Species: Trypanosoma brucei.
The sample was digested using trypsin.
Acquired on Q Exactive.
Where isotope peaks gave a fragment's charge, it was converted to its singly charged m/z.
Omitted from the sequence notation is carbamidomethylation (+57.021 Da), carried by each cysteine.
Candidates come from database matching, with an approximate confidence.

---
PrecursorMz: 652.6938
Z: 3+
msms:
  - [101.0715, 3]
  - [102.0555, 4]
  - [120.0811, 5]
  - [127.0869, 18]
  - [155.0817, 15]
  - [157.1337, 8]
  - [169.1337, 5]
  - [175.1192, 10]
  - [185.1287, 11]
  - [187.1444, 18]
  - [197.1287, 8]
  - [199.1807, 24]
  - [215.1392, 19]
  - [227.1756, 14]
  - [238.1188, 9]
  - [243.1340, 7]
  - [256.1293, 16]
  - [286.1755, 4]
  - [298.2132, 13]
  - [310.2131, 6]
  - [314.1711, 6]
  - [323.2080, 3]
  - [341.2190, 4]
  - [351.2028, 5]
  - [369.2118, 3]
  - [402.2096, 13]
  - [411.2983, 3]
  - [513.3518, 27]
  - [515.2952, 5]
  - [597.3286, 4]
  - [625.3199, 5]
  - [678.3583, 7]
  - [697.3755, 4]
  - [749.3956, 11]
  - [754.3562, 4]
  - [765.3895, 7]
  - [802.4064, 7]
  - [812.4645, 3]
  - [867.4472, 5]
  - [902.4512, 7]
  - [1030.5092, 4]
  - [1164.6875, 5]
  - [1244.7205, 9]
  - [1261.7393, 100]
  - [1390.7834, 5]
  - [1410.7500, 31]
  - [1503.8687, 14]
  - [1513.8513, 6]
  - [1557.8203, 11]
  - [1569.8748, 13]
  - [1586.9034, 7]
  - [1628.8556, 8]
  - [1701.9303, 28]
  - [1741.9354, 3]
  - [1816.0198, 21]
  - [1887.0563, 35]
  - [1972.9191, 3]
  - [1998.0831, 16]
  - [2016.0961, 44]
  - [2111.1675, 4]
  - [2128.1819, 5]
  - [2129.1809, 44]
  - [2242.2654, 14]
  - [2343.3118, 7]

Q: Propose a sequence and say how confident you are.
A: ITIAFPLGLQHSPGSYVR
Estimated confidence: very high
Not ruled out: nothing close

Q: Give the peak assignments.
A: [(1410.7500, "y13"), (215.1392, "b2"), (187.1444, "a2"), (1557.8203, "y14"), (175.1192, "y1"), (197.1287, "b2-H2O"), (1628.8556, "y15"), (902.4512, "y8"), (678.3583, "y6"), (765.3895, "y7"), (310.2131, "b3-H2O"), (120.0811, "immonium F"), (1030.5092, "y9"), (1741.9354, "y16"), (101.0715, "immonium Q")]

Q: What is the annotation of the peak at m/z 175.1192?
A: The m/z 175.1192 peak is y1, meaning the last residue (R), charge 1+.

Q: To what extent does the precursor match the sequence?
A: theoretical_mz=652.6949; error=-1.7 ppm.